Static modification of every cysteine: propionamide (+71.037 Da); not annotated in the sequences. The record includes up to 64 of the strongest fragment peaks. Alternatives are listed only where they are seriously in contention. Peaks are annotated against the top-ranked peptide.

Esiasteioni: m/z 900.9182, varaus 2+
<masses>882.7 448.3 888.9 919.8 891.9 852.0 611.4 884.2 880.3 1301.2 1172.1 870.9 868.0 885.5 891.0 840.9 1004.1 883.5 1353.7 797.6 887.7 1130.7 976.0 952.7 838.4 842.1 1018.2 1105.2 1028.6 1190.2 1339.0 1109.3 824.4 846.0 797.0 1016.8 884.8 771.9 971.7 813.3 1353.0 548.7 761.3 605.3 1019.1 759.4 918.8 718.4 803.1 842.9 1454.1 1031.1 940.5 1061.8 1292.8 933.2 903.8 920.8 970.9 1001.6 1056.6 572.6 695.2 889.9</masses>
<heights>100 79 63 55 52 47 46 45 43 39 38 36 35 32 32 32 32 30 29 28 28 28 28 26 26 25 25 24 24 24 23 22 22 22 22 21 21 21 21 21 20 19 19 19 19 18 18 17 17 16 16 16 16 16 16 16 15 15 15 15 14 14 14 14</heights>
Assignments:
| m/z | ion |
|---|---|
| 448.3 | y4 |
| 611.4 | y5 +Y |
| 1301.2 | y11 |
| 1004.1 | b9 |
| 1190.2 | b11 +DA |
| 891.9 | precursor-H2O 2+ |
Best candidate: VAEAEEDFIDAYTTAR, 90%
Mods: none
Chemical formula: C78H117N19O30
Monoisotopic mass: 1799.8214 Da
Error: +0.3 ppm
Bonds covered: 4 of 15
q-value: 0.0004
Protein's organism: Eubacterium maltosivorans

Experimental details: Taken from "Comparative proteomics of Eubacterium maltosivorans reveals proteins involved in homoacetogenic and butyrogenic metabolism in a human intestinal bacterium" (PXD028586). Sample from Eubacterium maltosivorans. Protease used: trypsin. Fragmentation: CID; instrument: LTQ Orbitrap. Fragment tolerance: 0.5 m/z.